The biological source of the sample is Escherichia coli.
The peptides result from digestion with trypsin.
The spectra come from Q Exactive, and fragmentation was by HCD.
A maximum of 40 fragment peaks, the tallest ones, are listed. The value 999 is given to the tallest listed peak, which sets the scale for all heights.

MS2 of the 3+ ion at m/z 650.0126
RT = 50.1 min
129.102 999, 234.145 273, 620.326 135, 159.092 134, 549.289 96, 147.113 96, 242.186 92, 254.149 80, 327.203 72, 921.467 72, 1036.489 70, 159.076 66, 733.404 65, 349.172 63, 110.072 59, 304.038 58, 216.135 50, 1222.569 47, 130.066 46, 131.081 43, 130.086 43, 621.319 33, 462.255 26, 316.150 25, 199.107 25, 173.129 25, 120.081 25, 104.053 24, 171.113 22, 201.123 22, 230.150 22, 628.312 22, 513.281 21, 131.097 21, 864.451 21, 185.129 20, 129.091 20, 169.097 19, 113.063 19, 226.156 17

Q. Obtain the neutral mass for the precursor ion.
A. The neutral mass is 1947.016 Da, from (m/z − 1.00728) × 3.

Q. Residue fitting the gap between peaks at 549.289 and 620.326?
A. The gap is 71.037, which matches alanine (A), residue mass 71.037.

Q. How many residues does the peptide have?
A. It has 18 residues.

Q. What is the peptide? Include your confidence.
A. ASLKPTKWDGMLASLDSK (confidence 0.99)

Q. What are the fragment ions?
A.
imm. M: 104.05
y1-H2O: 129.10
y1-NH3: 130.09
a2: 131.08
y1: 147.11
b2: 159.08
imm. W: 159.09
internal PT-CO: 171.11
internal SL-CO: 173.13
internal LA: 185.13
internal PT: 199.11
internal SL: 201.12
y2-H2O: 216.14
internal KP: 226.16
internal TK: 230.15
y2: 234.15
internal LK: 242.19
b3-H2O: 254.15
internal SLD: 316.15
internal KPT: 327.20
y3: 349.17
y4: 462.26
internal PTKW: 513.28
y5: 549.29
y6: 620.33
internal PTKWD: 628.31
y7: 733.40
y8: 864.45
y9: 921.47
y10: 1036.49
y11: 1222.57

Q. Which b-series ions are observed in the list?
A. b2.

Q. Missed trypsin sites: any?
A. 1: after K7.

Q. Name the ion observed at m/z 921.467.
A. Assignment for m/z 921.467: y9, i.e. the last 9 residues (GMLASLDSK), charge 1+.

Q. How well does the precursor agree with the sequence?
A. m/z calculated: 650.0118. Resulting error: +1.2 ppm.